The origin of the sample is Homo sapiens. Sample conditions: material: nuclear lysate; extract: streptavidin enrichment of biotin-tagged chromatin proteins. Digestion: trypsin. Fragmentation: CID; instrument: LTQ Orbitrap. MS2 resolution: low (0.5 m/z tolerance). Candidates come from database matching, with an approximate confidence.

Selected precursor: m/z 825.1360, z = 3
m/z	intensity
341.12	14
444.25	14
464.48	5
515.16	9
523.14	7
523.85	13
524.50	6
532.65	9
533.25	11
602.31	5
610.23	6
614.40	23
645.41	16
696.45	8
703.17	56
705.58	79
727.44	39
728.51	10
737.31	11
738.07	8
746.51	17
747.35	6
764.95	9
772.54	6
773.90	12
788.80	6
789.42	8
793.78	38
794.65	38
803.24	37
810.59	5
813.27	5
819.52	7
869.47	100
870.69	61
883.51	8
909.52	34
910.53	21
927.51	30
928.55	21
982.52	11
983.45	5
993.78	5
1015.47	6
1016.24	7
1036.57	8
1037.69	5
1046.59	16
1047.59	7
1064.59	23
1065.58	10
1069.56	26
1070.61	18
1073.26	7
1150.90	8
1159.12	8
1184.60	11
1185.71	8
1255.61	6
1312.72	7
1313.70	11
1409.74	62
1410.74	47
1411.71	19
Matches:
#1 (tmt)-VDAVLVTHPGADSLPGLNSLLR | 99%
PTMs: a TMT 6/10/11-plex tag on the N-terminus
Chemical formula: C107[13C]4H186N29[15N]O33
Precursor error: -1.7 ppm
Matched intensity: 74%
Backbone bonds with an ion: 16 of 21
Protein: Microtubule-associated protein 1S (MAP1S, Q66K74)
Location: 285-306
What each peak is:
y5 602.31
y7 772.54
y8 869.47
y9 982.52
y10 1069.56
y11 1184.60
y12 1255.61
y13 1312.72
y14 1409.74
y14 2+ 705.58
y15 2+ 773.90
y20 2+ 1015.47
y21 2+ 1073.26
b2 444.25
b3 515.16
b4 614.40
b5 727.44
b7 927.51
b8 1064.59
b8 2+ 533.25
b11 2+ 645.41
b12 2+ 703.17
b13 2+ 746.51
b14 2+ 803.24
b18 2+ 993.78
y14-H2O 2+ 696.45
y15-H2O 2+ 764.95
b7-H2O 909.52
b8-H2O 1046.59
b13-H2O 2+ 737.31
a8 1036.57
b5 isotope 728.51
b7-H2O isotope 910.53
b7 isotope 928.55
y9 isotope 983.45
b8-H2O isotope 1047.59
b8 isotope 1065.58
y10 isotope 1070.61
y11 isotope 1185.71
y14 isotope 1410.74